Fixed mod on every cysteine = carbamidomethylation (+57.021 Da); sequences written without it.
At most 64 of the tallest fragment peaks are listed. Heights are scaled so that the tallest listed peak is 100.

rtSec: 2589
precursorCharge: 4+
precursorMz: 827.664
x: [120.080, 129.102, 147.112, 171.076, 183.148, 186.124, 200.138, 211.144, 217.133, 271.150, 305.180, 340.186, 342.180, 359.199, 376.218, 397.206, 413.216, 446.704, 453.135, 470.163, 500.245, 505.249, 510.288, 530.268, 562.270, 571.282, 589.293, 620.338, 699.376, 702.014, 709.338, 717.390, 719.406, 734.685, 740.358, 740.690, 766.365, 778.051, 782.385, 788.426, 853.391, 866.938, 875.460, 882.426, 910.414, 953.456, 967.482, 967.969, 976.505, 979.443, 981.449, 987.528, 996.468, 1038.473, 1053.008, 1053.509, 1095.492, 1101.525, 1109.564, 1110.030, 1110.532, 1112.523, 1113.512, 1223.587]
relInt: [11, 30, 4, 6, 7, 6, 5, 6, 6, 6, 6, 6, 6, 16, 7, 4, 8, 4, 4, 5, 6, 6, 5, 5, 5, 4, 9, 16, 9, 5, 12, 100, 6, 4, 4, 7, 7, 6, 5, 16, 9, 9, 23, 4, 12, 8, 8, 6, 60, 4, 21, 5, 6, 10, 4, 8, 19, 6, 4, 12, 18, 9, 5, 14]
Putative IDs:
1) GGRFSGFGSGAGGKPLEGLSNGNNITSAPPFASAK, 0.99
PTMs: none | Molecular formula: C144H223N43O47 | Calculated monoisotopic mass: 3306.6382 Da | Bonds covered: 23 of 34 | Neutral mass: 3306.627 Da | Residues whose order the peaks leave open: G1-R3, F4-S5, P15-L19, S20-N21, G22-N23, P30-F31, S33-A34
Matched peaks:
imm F: 120.080
y(1)-H2O: 129.102
y(1): 147.112
internal PL-CO: 183.148
internal GK: 186.124
y(2)-H2O: 200.138
internal PL: 211.144
b(3): 271.150
y(3): 305.180
internal PLE: 340.186
internal PPF: 342.180
y(7)++: 359.199
y(4): 376.218
internal PLEG: 397.206
internal APPF: 413.216
b(10)-H2O++: 446.704
internal PPFAS: 500.245
b(5): 505.249
internal PLEGL: 510.288
b(6): 562.270
internal PPFASA: 571.282
y(6): 620.338
y(7)-H2O: 699.376
b(7): 709.338
y(7): 717.390
b(24)+++: 740.358
b(24)+++ isotope: 740.690
b(8): 766.365
b(25)+++: 778.051
y(8): 788.426
b(9): 853.391
b(19)++: 866.938
y(9): 875.460
b(10): 910.414
a(11): 953.456
b(21)++: 967.482
y(10): 976.505
b(11): 981.449
b(12): 1038.473
b(23)++: 1053.008
b(23)++ isotope: 1053.509
b(13): 1095.492
b(24)-NH3++: 1101.525
b(24)++: 1110.030
b(24)++ isotope: 1110.532
b(14): 1223.587

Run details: Sample origin: Homo sapiens. Acquired with HCD fragmentation.